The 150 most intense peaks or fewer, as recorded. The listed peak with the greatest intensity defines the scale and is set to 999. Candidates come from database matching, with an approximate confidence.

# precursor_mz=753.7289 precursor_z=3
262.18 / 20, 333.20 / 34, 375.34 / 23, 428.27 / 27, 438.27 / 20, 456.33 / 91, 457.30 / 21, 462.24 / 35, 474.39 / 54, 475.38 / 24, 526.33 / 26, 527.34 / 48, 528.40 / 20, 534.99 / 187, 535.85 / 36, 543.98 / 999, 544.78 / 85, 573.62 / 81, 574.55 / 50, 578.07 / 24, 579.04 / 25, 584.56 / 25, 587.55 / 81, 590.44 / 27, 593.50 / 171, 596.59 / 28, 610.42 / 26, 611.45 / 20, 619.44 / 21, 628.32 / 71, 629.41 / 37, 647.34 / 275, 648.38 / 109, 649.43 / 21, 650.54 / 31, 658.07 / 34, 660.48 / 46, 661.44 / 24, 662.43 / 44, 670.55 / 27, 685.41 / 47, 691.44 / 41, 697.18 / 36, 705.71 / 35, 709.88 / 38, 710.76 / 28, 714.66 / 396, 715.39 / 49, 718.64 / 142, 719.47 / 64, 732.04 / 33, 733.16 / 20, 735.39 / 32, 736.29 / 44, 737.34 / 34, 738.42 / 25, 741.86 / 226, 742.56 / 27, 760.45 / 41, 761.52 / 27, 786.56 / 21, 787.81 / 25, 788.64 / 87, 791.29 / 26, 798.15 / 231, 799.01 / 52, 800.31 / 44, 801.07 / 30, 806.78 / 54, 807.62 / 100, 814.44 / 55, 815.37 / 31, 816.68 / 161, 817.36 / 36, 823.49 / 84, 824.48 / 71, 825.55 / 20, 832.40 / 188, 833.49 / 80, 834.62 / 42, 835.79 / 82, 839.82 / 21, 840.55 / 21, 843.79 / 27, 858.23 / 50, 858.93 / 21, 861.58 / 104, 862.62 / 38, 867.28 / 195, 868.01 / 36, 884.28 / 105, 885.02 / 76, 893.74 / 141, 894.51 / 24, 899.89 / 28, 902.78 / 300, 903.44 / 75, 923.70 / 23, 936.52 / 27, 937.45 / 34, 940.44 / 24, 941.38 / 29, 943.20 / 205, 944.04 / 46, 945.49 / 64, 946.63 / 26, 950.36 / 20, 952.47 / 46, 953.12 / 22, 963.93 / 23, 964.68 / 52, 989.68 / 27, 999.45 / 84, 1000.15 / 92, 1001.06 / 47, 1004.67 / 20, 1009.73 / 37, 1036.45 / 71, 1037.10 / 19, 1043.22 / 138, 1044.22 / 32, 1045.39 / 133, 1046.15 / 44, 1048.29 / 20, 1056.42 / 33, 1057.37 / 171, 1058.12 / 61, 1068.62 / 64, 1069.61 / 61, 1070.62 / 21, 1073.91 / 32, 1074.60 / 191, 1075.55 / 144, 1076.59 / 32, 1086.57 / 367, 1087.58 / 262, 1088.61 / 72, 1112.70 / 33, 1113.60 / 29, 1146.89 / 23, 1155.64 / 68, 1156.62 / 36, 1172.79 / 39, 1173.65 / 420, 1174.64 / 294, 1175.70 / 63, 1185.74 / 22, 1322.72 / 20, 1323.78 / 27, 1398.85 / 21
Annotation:
543.98  y9^2
1173.65  b12
714.66  y12^2
1086.57  y9
902.78  y16^2
1174.64  b12 13C
647.34  y5
1087.58  y9 13C
798.15  b16-H2O^2
741.86  b15-H2O^2 or b15-NH3^2
943.20  y17-H2O^2
867.28  y15^2
1074.60  b11
832.40  b9
593.50  y10^2
1057.37  b20^2
816.68  y14^2
1075.55  b11 13C
893.74  y16-H2O^2
1045.39  y19^2
648.38  y5 13C
861.58  y7
456.33  b5
835.79  b17^2
587.55  b12^2
833.49  b9 13C
628.32  b7
945.49  b10
814.44  b9-H2O
527.34  b6
685.41  b8
760.45  y6
862.62  y7 13C
462.24  y3
333.20  y2
946.63  b10 13C
1185.74  y10
457.30  b5 13C
438.27  b5-H2O
528.40  b6 13C
Assignment: GIAN[Deamidated]VATGFLEVPQTIGQEWK
Estimated confidence: 90%
Monoisotopic mass: 2258.1583 Da; Mass error: +2.9 ppm; Cleavages seen: 16 of 20

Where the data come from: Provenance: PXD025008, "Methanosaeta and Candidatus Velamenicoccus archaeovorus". Metaproteomics of a methanogenic limonene-degrading enrichment culture containing Methanosaeta and the Omnitrophica (OP3) epibiont Candidatus Velamenicoccus archaeovorus, to study its predatory metabolism. Two replicate cultures were split by differential centrifugation into three cell fractions (10kS cells, 100S aggregates, 100S cells), each separated by SDS-PAGE into 10 gel slices. The proteins underwent trypsin digestion. For these measurements the instrument was LTQ Orbitrap Velos and fragmentation was done by CID. Fragment tolerance: 0.5 m/z.